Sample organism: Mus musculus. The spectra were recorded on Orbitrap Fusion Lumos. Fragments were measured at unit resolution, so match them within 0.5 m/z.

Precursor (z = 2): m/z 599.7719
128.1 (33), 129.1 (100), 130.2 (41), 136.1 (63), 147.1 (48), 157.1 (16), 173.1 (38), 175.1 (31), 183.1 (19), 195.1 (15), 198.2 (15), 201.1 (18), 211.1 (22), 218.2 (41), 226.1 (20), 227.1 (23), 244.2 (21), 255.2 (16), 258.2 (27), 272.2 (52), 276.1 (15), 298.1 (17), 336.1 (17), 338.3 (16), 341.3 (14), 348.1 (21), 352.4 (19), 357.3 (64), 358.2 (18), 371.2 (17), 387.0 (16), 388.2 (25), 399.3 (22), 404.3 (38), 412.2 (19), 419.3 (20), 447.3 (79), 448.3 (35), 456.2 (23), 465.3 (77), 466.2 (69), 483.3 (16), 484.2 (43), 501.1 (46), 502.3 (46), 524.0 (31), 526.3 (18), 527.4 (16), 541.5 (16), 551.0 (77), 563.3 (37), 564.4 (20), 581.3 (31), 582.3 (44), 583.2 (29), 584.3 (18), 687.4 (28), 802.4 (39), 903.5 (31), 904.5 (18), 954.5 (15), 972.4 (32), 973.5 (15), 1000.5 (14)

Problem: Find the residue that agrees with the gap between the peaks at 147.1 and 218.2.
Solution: Peak-to-peak difference 71.1; matches alanine (A), residue mass 71.0.

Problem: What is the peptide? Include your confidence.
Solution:
1. KS(+79.97)EEQIGEAK (confidence 99%)

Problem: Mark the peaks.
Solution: y1 = 147.1 | y2 = 218.2 | y4 = 404.3 | y8 = 903.5 | y1-H2O = 129.1 | y2-NH3 = 201.1 | y9-H3PO4 = 972.4 | b2-H3PO4 = 198.2 | b4-H3PO4 = 456.2 | b9-H3PO4 = 954.5 | a4 = 526.3 | parent-H3PO4 2+ = 551.0 | y8 isotope = 904.5 | y9-H3PO4 isotope = 973.5

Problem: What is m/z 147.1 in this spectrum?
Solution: The signal at m/z 147.1 is annotated y1: the last residue (K), charge 1+.

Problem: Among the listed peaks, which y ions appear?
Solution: y1, y2, y4 and y8.